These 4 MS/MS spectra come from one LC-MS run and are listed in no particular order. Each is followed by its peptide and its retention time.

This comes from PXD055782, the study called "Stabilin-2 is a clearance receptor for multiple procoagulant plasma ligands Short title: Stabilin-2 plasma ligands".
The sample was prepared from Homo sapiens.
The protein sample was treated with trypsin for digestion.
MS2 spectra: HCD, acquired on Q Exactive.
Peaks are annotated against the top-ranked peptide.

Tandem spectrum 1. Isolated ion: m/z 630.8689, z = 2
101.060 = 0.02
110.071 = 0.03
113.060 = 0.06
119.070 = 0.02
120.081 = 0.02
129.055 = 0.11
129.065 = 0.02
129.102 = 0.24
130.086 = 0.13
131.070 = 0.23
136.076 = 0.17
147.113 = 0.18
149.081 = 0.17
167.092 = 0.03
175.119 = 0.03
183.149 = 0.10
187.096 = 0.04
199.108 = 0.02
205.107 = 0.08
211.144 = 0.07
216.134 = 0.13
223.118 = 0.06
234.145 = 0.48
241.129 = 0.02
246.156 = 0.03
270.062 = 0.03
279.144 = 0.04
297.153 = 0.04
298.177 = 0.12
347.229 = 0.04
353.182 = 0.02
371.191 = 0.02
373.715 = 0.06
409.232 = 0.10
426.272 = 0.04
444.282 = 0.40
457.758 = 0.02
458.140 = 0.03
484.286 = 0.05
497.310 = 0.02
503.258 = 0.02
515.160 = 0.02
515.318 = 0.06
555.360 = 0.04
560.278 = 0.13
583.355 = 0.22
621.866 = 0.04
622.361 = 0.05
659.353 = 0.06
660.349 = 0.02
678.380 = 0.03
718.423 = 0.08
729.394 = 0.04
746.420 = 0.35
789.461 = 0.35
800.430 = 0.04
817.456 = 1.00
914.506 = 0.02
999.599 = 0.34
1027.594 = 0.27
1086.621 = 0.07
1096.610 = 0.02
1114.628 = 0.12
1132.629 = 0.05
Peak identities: {"129.10": "y(1)-H2O", "130.09": "y(1)-NH3", "136.08": "imm Y", "147.11": "y(1)", "183.15": "internal PL-CO", "211.14": "internal PL", "216.13": "y(2)-H2O", "234.15": "y(2)", "298.18": "internal PLS", "347.23": "y(3)", "373.72": "b(6)++", "409.23": "b(7)++", "426.27": "y(4)-H2O", "444.28": "y(4)", "457.76": "b(8)++", "484.29": "b(4)", "497.31": "y(5)-H2O", "515.32": "y(5)", "555.36": "a(5)", "583.36": "b(5)", "621.87": "p-H2O++", "622.36": "p-NH3++", "678.38": "y(6)", "718.42": "a(6)", "729.39": "b(6)-NH3", "746.42": "b(6)", "789.46": "a(7)", "800.43": "b(7)-NH3", "817.46": "b(7)", "914.51": "b(8)", "999.60": "a(9)", "1027.59": "b(9)", "1086.62": "y(10)-H2O", "1096.61": "b(10)-H2O", "1114.63": "b(10)"}
Match: REVVVYAPLSK
How sure: 99%
Recorded at 34.5 min

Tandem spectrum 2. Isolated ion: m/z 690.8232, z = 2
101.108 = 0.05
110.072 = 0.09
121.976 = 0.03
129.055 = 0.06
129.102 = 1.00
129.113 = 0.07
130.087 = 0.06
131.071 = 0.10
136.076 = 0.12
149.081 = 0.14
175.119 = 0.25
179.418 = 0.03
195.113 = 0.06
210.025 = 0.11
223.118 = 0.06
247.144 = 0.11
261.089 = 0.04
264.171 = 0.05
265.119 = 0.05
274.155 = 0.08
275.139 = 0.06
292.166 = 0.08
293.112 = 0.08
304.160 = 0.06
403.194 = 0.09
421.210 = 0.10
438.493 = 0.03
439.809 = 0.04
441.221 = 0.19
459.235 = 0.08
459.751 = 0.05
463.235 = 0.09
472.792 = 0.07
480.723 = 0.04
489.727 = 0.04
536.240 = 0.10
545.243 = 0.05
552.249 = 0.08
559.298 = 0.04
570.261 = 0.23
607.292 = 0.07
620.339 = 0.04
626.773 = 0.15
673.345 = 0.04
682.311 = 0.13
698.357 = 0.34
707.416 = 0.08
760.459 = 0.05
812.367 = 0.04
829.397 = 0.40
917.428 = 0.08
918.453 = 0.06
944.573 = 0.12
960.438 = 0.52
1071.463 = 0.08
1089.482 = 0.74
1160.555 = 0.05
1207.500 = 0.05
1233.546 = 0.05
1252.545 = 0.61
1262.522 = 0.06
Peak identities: {"101.11": "a(1)", "110.07": "imm H", "129.11": "imm R", "136.08": "imm Y", "175.12": "y(1)", "261.09": "internal EM", "264.17": "a(2)", "265.12": "internal YE-CO", "274.16": "b(2)-H2O", "275.14": "b(2)-NH3", "292.17": "b(2)", "293.11": "internal YE", "304.16": "y(2)", "403.19": "b(3)-H2O", "421.21": "b(3)", "441.22": "y(3)", "480.72": "y(7)++", "536.24": "y(8)-H2O++", "545.24": "y(8)++", "552.25": "b(4)", "570.26": "y(4)", "626.77": "y(9)++", "682.31": "p-NH3++", "698.36": "y(5)", "812.37": "y(6)-NH3", "829.40": "y(6)", "960.44": "y(7)", "1071.46": "y(8)-H2O", "1089.48": "y(8)", "1252.55": "y(9)"}
Match: KYEMMKEHER
How sure: 99%
Recorded at 21.9 min

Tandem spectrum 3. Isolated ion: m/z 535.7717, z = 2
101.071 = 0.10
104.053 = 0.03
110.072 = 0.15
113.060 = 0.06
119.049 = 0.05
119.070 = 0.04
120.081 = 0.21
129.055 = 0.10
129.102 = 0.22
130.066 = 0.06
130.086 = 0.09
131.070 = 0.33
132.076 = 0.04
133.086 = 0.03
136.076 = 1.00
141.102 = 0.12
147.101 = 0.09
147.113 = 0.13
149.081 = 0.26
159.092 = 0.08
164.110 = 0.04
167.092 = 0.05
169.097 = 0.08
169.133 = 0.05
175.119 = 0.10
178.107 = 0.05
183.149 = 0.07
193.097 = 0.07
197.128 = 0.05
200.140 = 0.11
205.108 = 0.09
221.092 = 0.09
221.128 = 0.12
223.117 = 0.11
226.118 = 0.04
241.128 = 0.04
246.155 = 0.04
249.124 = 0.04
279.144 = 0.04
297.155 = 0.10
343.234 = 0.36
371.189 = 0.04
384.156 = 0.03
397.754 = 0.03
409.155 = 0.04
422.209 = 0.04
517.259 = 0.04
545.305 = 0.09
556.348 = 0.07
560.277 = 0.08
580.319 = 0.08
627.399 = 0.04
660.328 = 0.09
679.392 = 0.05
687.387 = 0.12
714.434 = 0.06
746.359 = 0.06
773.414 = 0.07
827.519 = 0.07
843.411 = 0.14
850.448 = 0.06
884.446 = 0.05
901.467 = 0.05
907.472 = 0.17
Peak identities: {"104.05": "imm M", "129.10": "y(1)-H2O", "130.09": "y(1)-NH3", "136.08": "imm Y", "147.11": "y(1)", "193.10": "a(2)", "221.09": "b(2)", "343.23": "y(3)", "384.16": "b(3)", "409.16": "internal YMN", "556.35": "y(5)", "687.39": "y(6)", "850.45": "y(7)", "907.47": "y(8)"}
Match: YGYMNVPVK
How sure: 99%
Recorded at 36.9 min

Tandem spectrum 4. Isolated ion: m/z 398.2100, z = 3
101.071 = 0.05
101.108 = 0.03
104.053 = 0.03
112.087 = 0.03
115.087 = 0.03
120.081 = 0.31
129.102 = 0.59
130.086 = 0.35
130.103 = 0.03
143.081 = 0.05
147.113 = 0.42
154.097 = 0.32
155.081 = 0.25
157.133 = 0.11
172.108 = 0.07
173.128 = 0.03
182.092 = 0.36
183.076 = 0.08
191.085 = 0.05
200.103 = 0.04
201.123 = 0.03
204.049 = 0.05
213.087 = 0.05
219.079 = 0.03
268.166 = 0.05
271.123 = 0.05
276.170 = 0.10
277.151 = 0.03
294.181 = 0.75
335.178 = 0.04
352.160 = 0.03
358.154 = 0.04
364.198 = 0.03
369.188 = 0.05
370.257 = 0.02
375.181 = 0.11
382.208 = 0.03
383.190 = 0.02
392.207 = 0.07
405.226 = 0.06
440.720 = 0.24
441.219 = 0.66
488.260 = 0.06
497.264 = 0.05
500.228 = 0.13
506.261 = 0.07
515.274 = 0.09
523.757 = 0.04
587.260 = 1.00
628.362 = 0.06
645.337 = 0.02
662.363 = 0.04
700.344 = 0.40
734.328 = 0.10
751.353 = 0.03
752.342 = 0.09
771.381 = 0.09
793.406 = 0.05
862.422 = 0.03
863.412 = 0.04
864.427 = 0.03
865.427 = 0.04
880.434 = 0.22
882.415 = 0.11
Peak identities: {"101.07": "a(1)", "101.11": "imm K", "104.05": "imm M", "112.09": "imm R-NH3", "120.08": "imm F", "129.10": "y(1)-H2O", "130.09": "y(1)-NH3", "147.11": "y(1)", "172.11": "a(2)", "173.13": "internal IS-CO", "182.09": "b(2)-H2O", "183.08": "b(2)-NH3", "191.09": "internal SM-CO", "200.10": "b(2)", "201.12": "internal IS", "213.09": "internal PD", "219.08": "internal SM", "276.17": "y(2)-H2O", "277.15": "y(2)-NH3", "294.18": "y(2)", "335.18": "b(6)-H2O++", "369.19": "internal RPD", "375.18": "internal SMR", "382.21": "b(4)-H2O", "383.19": "b(4)-NH3", "392.21": "p-H2O+++", "440.72": "y(7)++", "441.22": "b(8)-H2O++", "497.26": "y(8)++", "500.23": "internal MRPD", "506.26": "y(4)", "523.76": "b(9)++", "645.34": "y(5)-NH3", "662.36": "y(5)", "793.41": "y(6)", "862.42": "y(7)-H2O", "863.41": "y(7)-NH3", "880.43": "y(7)", "882.42": "b(8)-NH3"}
Match: QAISMRPDFK
How sure: 99%
Recorded at 33.9 min